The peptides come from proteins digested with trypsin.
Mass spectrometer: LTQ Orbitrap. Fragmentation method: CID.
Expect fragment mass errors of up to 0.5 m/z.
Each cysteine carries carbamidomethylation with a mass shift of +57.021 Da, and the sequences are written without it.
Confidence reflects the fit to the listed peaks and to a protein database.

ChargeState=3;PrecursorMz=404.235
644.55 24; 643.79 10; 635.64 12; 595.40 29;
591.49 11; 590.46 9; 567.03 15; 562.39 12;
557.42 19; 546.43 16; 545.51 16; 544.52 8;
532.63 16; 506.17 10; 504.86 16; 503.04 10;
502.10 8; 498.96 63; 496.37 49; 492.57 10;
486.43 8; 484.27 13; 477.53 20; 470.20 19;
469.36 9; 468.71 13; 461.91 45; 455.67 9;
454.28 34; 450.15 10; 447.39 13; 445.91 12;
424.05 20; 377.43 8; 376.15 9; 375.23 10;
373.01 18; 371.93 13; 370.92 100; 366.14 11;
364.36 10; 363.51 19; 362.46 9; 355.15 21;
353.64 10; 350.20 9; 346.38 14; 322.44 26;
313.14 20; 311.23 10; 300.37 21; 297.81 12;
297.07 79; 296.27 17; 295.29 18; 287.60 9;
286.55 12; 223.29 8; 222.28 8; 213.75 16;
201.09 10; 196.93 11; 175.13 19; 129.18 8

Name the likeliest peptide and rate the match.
{"KEPVISSVHSK": "90%"}

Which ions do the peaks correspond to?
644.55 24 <?>; 643.79 10 <?>; 635.64 12 <?>; 595.40 29 <?>;
591.49 11 <?>; 590.46 9 <?>; 567.03 15 <?>; 562.39 12 <?>;
557.42 19 <y5>; 546.43 16 <?>; 545.51 16 <?>; 544.52 8 <?>;
532.63 16 <?>; 506.17 10 <?>; 504.86 16 <?>; 503.04 10 <?>;
502.10 8 <?>; 498.96 63 <?>; 496.37 49 <?>; 492.57 10 <?>;
486.43 8 <?>; 484.27 13 <?>; 477.53 20 <y9(2+)>; 470.20 19 <y4>;
469.36 9 <?>; 468.71 13 <?>; 461.91 45 <?>; 455.67 9 <?>;
454.28 34 <b4>; 450.15 10 <?>; 447.39 13 <?>; 445.91 12 <?>;
424.05 20 <?>; 377.43 8 <?>; 376.15 9 <?>; 375.23 10 <?>;
373.01 18 <?>; 371.93 13 <?>; 370.92 100 <?>; 366.14 11 <?>;
364.36 10 <?>; 363.51 19 <?>; 362.46 9 <?>; 355.15 21 <b3>;
353.64 10 <?>; 350.20 9 <?>; 346.38 14 <?>; 322.44 26 <?>;
313.14 20 <?>; 311.23 10 <?>; 300.37 21 <?>; 297.81 12 <?>;
297.07 79 <?>; 296.27 17 <?>; 295.29 18 <?>; 287.60 9 <?>;
286.55 12 <?>; 223.29 8 <?>; 222.28 8 <?>; 213.75 16 <?>;
201.09 10 <?>; 196.93 11 <?>; 175.13 19 <?>; 129.18 8 <?>